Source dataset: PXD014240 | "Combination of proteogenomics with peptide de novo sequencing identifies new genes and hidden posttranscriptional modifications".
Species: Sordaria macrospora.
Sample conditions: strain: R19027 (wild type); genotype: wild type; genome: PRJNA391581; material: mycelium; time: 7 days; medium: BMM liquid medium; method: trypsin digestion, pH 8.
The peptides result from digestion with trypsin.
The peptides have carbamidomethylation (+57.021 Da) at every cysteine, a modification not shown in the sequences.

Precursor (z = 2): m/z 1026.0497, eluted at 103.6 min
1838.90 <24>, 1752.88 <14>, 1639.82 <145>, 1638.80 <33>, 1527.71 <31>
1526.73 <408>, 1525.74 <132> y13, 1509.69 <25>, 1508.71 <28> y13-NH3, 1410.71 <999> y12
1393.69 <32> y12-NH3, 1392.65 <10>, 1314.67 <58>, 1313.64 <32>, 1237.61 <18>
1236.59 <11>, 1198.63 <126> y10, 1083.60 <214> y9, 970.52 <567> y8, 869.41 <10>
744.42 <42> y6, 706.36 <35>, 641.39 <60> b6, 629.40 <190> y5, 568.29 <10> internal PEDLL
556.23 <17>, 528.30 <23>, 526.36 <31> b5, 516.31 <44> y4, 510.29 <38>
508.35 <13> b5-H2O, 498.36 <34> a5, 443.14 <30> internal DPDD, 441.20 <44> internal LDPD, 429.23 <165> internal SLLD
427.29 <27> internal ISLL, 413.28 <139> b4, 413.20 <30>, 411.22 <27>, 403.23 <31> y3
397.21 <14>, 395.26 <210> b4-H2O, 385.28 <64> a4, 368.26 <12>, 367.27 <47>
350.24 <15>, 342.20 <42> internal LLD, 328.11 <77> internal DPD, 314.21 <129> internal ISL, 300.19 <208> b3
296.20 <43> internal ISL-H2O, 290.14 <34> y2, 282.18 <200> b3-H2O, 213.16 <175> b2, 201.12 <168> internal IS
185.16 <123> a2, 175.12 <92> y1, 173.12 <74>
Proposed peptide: VISLLDPDDIPEDLLIDR
P(correct): 99%
PTMs: none
Formula: C91H151N21O32
Intensity explained: 80%
Cleavages seen: 14 of 17
Source protein: DUF7779 domain-containing protein (SMACR_12808, A0A8S8ZJ90)
Residues: 656-673
Protein's organism: Sordaria macrospora
Measured neutral mass: 2050.085 Da